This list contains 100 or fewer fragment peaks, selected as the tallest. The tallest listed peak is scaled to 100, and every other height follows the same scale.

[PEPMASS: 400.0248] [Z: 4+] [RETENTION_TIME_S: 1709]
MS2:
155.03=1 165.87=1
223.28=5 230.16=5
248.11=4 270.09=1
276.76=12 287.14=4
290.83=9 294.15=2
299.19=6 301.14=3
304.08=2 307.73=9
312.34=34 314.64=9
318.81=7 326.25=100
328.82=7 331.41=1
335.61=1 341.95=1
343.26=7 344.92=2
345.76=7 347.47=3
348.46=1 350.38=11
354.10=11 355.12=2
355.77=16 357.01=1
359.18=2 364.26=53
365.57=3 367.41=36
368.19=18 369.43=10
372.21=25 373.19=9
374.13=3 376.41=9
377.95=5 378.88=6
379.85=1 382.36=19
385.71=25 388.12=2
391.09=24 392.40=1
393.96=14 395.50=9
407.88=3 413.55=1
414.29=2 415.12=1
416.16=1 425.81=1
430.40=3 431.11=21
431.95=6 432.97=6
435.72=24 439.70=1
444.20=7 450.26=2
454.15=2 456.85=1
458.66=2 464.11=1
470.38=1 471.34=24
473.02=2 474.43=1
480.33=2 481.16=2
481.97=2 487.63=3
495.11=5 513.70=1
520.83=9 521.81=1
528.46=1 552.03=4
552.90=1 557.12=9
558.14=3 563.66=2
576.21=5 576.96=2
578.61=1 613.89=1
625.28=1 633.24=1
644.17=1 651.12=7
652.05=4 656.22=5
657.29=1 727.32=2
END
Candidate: (+229.16)-TIIVAHK(+229.16)K(+229.16) - 99%
Mods: a TMT 6/10/11-plex tag on the N-terminus, a TMT 6/10/11-plex tag on K7 and a TMT 6/10/11-plex tag on K8 | Molecular formula: C66[13C]12H136N15[15N]3O16 | Theoretical neutral mass: 1596.0695 Da | Protein: Probable helicase senataxin (Setx, A2AKX3)
Assigned peaks:
314.64	y4+++
364.26	b5++
367.41	y2++
376.41	y1+
444.20	b2+
471.34	y4++
520.83	y5++

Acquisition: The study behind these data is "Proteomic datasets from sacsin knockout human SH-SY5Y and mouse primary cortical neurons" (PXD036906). organism=Mus musculus. The digesting enzyme was trypsin. Precursor fragmentation: CID. Fragment masses are of low resolution, good to about 0.5 m/z.